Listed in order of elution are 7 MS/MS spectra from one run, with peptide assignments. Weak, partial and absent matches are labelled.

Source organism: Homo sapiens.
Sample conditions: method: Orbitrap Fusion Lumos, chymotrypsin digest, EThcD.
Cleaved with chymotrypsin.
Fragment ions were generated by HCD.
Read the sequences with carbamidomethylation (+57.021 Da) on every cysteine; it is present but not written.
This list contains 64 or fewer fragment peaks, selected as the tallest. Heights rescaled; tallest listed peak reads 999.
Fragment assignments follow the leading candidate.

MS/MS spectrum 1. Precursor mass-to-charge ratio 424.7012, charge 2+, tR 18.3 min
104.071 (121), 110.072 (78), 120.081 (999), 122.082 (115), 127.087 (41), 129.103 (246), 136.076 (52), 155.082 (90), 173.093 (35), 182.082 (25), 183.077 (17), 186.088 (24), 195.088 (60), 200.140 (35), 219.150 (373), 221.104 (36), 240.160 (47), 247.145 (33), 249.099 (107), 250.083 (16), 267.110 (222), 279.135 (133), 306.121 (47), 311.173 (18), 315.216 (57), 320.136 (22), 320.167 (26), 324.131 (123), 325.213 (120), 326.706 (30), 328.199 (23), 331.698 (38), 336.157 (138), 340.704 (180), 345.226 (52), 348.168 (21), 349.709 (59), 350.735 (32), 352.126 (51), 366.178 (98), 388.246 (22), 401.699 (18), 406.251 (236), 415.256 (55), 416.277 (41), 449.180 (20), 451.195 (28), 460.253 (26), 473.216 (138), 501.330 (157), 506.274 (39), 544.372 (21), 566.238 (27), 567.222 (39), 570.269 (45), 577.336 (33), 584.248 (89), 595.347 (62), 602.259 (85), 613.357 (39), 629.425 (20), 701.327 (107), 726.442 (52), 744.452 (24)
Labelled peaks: y1 +Y (182.082) | y2 +P (279.135) | y3 +G (336.157) | y4 +H (473.216) | y5 +E (602.259) | y6 +V (701.327) | b2 +FV (247.145) | b5 +EHG (570.269) | y5-H2O (584.248) | a2 (219.150) | int GP-CO (127.087) | int GP (155.082) | int HG (195.088) | int EH-H2O (249.099) | int EH (267.110) | int EHG-H2O (306.121) | int EHG (324.131) | int VEH-H2O (348.168) | int VEH (366.178) | immonium H (110.072) | immonium F (120.081) | immonium Y (136.076)
Top hit: FVEHGPY - near certain, 98%
Elemental formula: C41H53N9O11; Mass error: +1.6 ppm; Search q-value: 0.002; Observed mass: 847.388 Da; Residues the ladder does not order: none

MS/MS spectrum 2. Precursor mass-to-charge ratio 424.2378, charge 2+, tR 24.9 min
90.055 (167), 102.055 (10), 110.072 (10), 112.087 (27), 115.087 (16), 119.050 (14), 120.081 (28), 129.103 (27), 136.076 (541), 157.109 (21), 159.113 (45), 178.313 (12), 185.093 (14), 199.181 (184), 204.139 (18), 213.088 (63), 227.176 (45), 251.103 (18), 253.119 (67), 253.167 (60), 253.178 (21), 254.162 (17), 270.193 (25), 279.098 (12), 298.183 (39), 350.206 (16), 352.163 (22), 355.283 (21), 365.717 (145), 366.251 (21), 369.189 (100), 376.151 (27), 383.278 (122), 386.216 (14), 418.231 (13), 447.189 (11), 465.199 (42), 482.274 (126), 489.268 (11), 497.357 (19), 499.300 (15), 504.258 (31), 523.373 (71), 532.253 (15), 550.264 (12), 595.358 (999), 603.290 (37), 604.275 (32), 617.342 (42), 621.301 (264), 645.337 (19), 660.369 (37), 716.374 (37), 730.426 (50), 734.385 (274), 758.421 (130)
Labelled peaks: y1 +A (90.055) | y2 +Y (253.119) | y4 +PD (465.199) | y5 +R (621.301) | y6 +L (734.385) | b2 +LL (227.176) | b3 +R (383.278) | b5 +PD (595.358) | b5++ (298.183) | b6 +Y (758.421) | y4-H2O (447.189) | y5-H2O (603.290) | y5-NH3 (604.275) | y6-H2O (716.374) | b3-NH3 (366.251) | a2 (199.181) | a3 (355.283) | a6 (730.426) | int PD-CO (185.093) | int PD (213.088) | int DY-CO (251.103) | int RP (254.162) | int LR (270.193) | int DY (279.098) | int RPD (369.189) | int PDY (376.151) | int LRPD (482.274) | int RPDY (532.253) | immonium R-NH3 (112.087) | immonium Y (136.076)
Top hit: LLRPDYA - likely, 80% or something else - long shot, 20%
Observed mass: 846.461 Da

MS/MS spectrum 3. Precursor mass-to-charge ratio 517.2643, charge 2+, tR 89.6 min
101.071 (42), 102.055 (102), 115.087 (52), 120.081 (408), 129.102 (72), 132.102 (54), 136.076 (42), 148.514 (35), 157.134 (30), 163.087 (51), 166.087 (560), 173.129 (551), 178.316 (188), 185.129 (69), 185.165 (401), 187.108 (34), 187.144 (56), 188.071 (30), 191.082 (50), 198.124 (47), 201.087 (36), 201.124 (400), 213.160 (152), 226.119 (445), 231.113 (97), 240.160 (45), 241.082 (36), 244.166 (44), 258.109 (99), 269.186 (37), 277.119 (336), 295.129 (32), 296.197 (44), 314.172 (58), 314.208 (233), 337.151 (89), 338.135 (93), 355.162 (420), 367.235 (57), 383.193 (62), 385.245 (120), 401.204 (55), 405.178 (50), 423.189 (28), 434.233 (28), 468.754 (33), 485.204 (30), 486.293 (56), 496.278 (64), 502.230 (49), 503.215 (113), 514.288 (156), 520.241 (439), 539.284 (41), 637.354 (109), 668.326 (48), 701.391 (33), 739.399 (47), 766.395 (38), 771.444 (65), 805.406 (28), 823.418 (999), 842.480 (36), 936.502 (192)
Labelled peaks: y1 +F (166.087) | y2 +E (295.129) | y3 +Q (423.189) | y4 +P (520.241) | b2 +SL (201.124) | b3 +L (314.208) | b4 +A (385.245) | b5 +E (514.288) | b7 +PQ (739.399) | y2-H2O (277.119) | y3-H2O (405.178) | y4-H2O (502.230) | y4-NH3 (503.215) | b3-H2O (296.197) | b4-H2O (367.235) | b5-H2O (496.278) | a2 (173.129) | a5 (486.293) | int LA-CO (157.134) | int LA (185.129) | int PQ-CO (198.124) | int AE (201.087) | int PQ (226.119) | int QE (258.109) | int LAE (314.172) | int EPQ-H2O (337.151) | int EPQ (355.162) | immonium Q (101.071) | immonium E (102.055) | immonium F (120.081)
Top hit: SLLAEPQEF - near certain, 99%
Elemental formula: C47H72N10O16; Mass error: +1.2 ppm; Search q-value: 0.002; Observed mass: 1032.514 Da; Residues the ladder does not order: S1-L2

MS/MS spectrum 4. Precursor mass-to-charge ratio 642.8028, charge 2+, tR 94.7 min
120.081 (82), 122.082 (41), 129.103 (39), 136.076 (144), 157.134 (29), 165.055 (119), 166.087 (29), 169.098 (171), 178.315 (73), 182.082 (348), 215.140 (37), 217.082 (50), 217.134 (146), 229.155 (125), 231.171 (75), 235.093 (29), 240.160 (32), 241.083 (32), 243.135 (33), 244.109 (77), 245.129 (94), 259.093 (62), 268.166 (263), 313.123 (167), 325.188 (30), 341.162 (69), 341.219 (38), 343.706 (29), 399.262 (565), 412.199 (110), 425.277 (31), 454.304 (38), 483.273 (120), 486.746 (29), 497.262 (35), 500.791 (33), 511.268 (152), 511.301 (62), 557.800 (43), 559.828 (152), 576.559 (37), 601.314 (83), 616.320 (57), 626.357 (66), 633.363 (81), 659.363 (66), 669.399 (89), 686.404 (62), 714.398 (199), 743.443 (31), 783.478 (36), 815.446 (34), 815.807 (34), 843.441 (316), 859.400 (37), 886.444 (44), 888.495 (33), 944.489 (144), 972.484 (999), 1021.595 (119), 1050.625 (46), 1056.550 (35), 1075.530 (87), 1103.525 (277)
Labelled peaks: y1 +Y (182.082) | y2 +M (313.123) | b5 (601.314) | b6 +I (714.398) | b7 +E (843.441) | b8 +E (972.484) | b8++ (486.746) | b9 +M (1103.525) | a2 (157.134) | a6 (686.404) | a7 (815.446) | a8 (944.489) | a9 (1075.530) | immonium Y (136.076)
Top hit: ALREMIEEMY - very likely, 95%
Elemental formula: C55H89N13O18S2; Mass error: +1.6 ppm; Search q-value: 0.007; Observed mass: 1283.591 Da; Residues the ladder does not order: A1-M5

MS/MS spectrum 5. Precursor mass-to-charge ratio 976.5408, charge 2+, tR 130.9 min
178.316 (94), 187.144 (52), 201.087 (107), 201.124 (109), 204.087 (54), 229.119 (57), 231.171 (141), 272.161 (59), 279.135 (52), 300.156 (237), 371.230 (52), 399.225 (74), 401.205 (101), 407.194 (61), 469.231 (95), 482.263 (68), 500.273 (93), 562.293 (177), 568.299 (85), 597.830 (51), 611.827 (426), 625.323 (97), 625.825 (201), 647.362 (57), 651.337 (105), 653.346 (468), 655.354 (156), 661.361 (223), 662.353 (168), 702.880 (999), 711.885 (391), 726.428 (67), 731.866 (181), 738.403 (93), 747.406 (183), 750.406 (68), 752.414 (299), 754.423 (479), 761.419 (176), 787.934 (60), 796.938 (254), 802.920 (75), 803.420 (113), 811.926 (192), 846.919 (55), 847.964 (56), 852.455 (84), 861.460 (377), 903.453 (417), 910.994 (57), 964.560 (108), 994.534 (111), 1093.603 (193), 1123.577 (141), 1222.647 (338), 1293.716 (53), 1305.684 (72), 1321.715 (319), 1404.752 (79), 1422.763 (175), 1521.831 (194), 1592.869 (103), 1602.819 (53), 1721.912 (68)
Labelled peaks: y2 +VL (231.171) | b8 (754.423) | b10 +PL (964.560) | b11 +E (1093.603) | b12 +E (1222.647) | b12++ (611.827) | b13 +V (1321.715) | b13++ (661.361) | b14 +T (1422.763) | b14++ (711.885) | b15 +V (1521.831) | b15++ (761.419) | b16 +A (1592.869) | b16++ (796.938) | b17 +E (1721.912) | b17++ (861.460) | b18++ +V (910.994) | b14-H2O (1404.752) | b14-H2O++ (702.880) | b15-H2O++ (752.414) | b16-H2O++ (787.934) | b17-H2O++ (852.455) | a8 (726.428) | a13 (1293.716) | int AE (201.087) | int VT (201.124) | int EV (229.119) | int TVA (272.161) | int VAE (300.156) | int VTVA (371.230) | int VAEV (399.225) | int TVAE (401.205) | int PLEE (469.231) | int PLEEV (568.299)
Top hit: VPSSRGGLPLEEVTVAEVL - near certain, 99%
Elemental formula: C86H146N22O29; Mass error: +2.3 ppm; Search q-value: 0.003; Observed mass: 1951.067 Da; Residues the ladder does not order: V1-L8, P9-L10

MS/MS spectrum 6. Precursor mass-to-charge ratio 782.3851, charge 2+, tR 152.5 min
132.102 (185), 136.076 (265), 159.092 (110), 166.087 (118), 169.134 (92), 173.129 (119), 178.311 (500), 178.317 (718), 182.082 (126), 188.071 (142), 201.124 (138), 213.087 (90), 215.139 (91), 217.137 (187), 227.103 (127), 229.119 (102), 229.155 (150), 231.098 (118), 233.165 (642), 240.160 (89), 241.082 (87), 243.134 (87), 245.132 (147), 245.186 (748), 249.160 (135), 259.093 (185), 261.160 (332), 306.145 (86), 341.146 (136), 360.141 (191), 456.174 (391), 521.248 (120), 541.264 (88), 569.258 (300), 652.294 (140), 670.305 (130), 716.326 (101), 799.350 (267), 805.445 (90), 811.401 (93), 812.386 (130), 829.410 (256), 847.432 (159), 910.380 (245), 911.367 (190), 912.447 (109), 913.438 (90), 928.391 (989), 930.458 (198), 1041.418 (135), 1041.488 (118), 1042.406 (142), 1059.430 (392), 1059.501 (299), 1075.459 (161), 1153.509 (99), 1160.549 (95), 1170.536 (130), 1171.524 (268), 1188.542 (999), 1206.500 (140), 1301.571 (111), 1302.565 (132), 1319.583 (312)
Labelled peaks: y1 +L (132.102) | y2 +L (245.186) | b2 +FL (261.160) | b6 (716.326) | b7 +L (829.410) | b8 +T (930.458) | b9 +E (1059.501) | b10 +E (1188.542) | b11 +M (1319.583) | b7-H2O (811.401) | b7-NH3 (812.386) | b8-H2O (912.447) | b8-NH3 (913.438) | b9-H2O (1041.488) | b10-H2O (1170.536) | b10-NH3 (1171.524) | b11-H2O (1301.571) | b11-NH3 (1302.565) | a2 (233.165) | a10 (1160.549) | int PEN (341.146) | int TEE (360.141) | int PEND (456.174) | int PENDL (569.258) | int PENDLT (670.305)
Top hit: FLPENDLTEEMLL - near certain, 99%
Elemental formula: C70H110N14O24S; Mass error: +1.2 ppm; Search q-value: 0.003; Observed mass: 1562.756 Da; Residues the ladder does not order: F1-L2, P3-D6

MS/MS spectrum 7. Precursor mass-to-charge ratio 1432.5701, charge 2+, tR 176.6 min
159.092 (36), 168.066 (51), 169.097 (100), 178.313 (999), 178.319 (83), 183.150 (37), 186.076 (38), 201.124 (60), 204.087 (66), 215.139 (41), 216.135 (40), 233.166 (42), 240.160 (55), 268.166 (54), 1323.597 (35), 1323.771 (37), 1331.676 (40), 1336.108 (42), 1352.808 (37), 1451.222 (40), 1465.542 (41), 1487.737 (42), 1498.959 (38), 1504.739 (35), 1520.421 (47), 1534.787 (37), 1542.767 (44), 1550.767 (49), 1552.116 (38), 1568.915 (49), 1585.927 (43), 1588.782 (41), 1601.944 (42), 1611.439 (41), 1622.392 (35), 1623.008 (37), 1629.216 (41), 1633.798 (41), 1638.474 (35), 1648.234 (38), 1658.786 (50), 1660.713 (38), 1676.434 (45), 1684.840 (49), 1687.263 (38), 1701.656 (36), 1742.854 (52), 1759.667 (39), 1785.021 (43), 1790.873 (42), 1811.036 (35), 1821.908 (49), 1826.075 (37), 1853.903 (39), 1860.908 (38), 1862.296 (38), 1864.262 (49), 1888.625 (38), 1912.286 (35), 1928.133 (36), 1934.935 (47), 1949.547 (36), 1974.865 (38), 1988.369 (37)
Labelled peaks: nothing assigned
Top hit: none found
Observed mass: 2863.126 Da